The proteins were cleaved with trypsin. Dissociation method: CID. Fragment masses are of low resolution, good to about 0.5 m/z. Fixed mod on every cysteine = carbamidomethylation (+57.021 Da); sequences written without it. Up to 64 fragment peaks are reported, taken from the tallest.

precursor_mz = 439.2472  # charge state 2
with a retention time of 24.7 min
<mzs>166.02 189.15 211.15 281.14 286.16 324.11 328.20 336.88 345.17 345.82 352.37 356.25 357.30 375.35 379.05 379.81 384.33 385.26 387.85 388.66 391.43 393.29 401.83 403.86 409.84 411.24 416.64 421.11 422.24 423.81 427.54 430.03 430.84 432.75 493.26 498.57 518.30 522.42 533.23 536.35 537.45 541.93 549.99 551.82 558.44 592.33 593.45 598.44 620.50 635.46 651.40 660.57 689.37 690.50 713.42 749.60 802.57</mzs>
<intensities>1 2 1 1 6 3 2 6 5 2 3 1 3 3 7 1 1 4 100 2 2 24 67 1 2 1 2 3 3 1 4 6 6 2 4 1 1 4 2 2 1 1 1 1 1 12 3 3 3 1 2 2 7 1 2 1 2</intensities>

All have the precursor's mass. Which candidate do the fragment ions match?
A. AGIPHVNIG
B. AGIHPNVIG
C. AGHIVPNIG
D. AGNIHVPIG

AGNIHVPIG, listed as D. Matched b and y ions per candidate: 8 for A, 9 for B, 9 for C and 15 for D.

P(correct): 0.99
Fragment annotation: y3 at 286.16, y7²⁺ at 375.35, y4 at 385.26, b8²⁺ at 401.83, b5 at 493.26, y5 at 522.42, b6 at 592.33, b6+i at 593.45, b7 at 689.37, b7+i at 690.50